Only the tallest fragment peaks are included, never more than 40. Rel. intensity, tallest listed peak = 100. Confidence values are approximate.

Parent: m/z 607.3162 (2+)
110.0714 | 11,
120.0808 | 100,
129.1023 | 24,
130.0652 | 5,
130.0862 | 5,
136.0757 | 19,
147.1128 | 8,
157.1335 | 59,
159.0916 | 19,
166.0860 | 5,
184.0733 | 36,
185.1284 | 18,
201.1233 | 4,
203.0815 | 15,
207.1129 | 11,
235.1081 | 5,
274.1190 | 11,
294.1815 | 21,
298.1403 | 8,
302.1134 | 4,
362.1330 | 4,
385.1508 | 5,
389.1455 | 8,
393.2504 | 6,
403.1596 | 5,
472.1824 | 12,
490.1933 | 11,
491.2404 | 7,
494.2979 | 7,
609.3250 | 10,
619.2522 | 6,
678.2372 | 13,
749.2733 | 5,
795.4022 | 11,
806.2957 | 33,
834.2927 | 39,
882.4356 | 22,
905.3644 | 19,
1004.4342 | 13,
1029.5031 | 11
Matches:
1) ALFSWDTVFK, probability 0.99
Elemental formula: C60H84N12O15
Calculated mass: 1212.6179 Da
Precursor error: -0.1 ppm
Backbone bonds with an ion: 8 of 9
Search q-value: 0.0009
Protein: Transmembrane protein 41A (TMEM41A, Q96HV5)
Position in protein: 215-224
Observed mass: 1212.618 Da
Ions assigned:
ion	m/z
imm. F	120.0808
y1-H2O	129.1023
y1-NH3	130.0862
y1	147.1128
a2	157.1335
imm. W	159.0916
b2	185.1284
internal TV	201.1233
internal FS-CO	207.1129
internal FS	235.1081
internal SW	274.1190
y2	294.1815
internal WD	302.1134
internal WDT-H2O	385.1508
internal SWD	389.1455
y3	393.2504
internal WDT	403.1596
internal SWDT	490.1933
y4	494.2979
y5	609.3250
y6	795.4022
y7	882.4356
y8	1029.5031

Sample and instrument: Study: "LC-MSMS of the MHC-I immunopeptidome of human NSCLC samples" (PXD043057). Sample from Homo sapiens. Recorded for this sample: material: lung tumor tissue; clinical group: non-small cell lung carcinoma; extract: MHC class I immunoprecipitation (W6/32), eluted peptides. Measurement was carried out with no protease digestion. Measurements were performed with orbitrap as the instrument.